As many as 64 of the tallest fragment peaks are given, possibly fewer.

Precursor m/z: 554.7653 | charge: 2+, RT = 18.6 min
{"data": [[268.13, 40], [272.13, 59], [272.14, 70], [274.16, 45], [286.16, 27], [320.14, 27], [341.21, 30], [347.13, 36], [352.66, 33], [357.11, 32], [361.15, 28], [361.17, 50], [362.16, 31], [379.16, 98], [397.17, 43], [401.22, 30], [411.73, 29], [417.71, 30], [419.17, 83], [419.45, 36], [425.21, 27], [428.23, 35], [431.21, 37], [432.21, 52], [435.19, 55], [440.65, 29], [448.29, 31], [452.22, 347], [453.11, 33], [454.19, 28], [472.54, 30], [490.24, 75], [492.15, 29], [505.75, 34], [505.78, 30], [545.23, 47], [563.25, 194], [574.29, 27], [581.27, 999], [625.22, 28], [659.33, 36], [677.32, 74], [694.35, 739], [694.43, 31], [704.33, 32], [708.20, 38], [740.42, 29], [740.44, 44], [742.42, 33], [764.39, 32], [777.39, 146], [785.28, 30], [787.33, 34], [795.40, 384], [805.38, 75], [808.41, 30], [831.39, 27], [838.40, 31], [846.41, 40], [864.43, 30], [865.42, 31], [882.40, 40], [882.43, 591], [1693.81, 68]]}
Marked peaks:
- 452.22: y3 +YNR
- 581.27: y4 +E
- 694.35: y5 +L
- 795.40: y6 +T
- 882.43: y7 +S
- 490.24: y8++ +P
- 435.19: y3-NH3
- 563.25: y4-H2O
- 677.32: y5-NH3
- 777.39: y6-H2O
- 397.17: b4-H2O
- 431.21: int(STLE)
Proposed peptide: EPSTLEYNR (secure)
Formula: C47H73N13O18
Theoretical neutral mass: 1107.5197 Da
Error: -3.2 ppm
Share of listed intensity explained: 65%
Backbone bonds with an ion: 6 of 8
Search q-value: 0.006
Order not fixed by the main ion series: Y7-R9

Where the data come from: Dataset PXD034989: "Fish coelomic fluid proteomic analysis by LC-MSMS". The peptides come from proteins digested with trypsin. Data were collected on timsTOF Pro.